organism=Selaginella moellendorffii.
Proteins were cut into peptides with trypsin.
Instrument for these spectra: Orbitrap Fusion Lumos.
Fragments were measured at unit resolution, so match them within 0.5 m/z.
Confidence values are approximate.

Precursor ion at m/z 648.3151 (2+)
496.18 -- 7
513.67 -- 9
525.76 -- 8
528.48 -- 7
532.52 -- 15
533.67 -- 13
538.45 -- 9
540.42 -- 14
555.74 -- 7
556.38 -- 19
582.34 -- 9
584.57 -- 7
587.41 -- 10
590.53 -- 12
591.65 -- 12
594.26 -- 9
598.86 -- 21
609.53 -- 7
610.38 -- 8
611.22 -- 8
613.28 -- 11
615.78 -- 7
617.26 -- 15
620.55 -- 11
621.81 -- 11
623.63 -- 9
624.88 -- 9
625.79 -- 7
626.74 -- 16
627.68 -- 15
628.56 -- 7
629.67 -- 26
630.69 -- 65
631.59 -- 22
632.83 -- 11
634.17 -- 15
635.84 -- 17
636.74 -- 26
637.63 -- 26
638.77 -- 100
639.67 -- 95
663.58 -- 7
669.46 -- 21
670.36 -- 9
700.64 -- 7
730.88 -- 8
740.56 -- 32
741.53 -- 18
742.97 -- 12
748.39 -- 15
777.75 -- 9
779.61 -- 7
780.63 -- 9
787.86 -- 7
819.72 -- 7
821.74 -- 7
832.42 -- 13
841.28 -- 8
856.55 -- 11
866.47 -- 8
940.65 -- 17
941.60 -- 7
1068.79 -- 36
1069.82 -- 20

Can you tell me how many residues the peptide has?
It contains 11 residues.

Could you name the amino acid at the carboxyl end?
R, arginine.

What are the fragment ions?
y4 = 582.34, y5 +S = 669.46, y6 +A = 740.56, y8 +SL = 940.65, y9 +Q = 1068.79, b5 = 556.38, b5-H2O = 538.45, b6-H2O = 609.53, b6-NH3 = 610.38, a5 = 528.48, y5 13C = 670.36, y6 13C = 741.53, y8 13C = 941.60, y9 13C = 1069.82

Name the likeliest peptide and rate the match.
1. VQQSLASDYER (99%)

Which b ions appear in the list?
b5.

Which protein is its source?
K Homology domain-containing protein (SELMODRAFT_85231, D8R6S7), residues 295 to 305; the same sequence is also encoded elsewhere (other genes: 1).

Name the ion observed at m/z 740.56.
The peak at m/z 740.56 is y6: the last 6 residues (ASDYER), charge 1+.

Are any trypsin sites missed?
No.